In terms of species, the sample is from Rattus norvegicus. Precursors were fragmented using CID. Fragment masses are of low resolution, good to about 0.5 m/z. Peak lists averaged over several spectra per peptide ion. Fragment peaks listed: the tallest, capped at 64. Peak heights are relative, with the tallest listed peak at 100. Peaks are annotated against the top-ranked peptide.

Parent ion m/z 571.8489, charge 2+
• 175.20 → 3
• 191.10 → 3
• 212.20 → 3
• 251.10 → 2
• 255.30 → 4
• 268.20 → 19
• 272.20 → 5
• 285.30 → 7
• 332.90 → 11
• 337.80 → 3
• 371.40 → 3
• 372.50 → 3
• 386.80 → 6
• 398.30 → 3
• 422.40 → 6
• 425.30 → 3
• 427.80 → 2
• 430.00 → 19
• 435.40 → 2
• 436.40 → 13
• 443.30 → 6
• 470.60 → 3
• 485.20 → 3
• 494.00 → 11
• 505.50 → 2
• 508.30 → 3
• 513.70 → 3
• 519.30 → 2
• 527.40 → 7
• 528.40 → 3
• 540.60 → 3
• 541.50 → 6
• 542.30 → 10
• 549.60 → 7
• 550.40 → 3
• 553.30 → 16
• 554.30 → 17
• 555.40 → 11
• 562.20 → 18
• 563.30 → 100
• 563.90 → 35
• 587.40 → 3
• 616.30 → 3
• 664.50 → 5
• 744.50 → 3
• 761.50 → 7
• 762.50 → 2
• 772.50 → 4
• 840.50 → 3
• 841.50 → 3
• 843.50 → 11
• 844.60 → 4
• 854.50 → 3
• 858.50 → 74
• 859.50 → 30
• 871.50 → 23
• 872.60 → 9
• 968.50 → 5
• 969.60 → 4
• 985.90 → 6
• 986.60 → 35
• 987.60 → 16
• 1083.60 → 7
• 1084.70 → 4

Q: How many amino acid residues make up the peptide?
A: Number of residues: 10.

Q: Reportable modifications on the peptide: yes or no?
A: The answer is no.

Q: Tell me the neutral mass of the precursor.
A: 1141.683 Da, obtained as 2 × (m/z − 1.00728).

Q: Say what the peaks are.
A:
y_1 +R 175.20
y_2 +P 272.20
y_3 +V 371.40
y_5 +GV 527.40
y_6 +H 664.50
y_6++ 332.90
y_7 +P 761.50
y_8 +P 858.50
y_8++ 430.00
y_9 +K 986.60
y_9++ 494.00
b_2 +RK 285.30
b_5 +PPH 616.30
b_7 +GV 772.50
b_8 +V 871.50
b_8++ 436.40
y_8-H2O 840.50
b_2-NH3 268.20
b_8-NH3 854.50
a_8 843.50
precursor-H2O++ 563.30
y_5 M+1 528.40
y_7 M+1 762.50
y_8 M+1 859.50
b_8 M+1 872.60
y_9 M+1 987.60

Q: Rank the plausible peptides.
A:
- RKPPHGVVPR: very strong

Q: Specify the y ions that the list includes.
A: y1, y2, y3, y5, y6, y7, y8 and y9.

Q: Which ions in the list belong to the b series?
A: b2, b5, b7 and b8.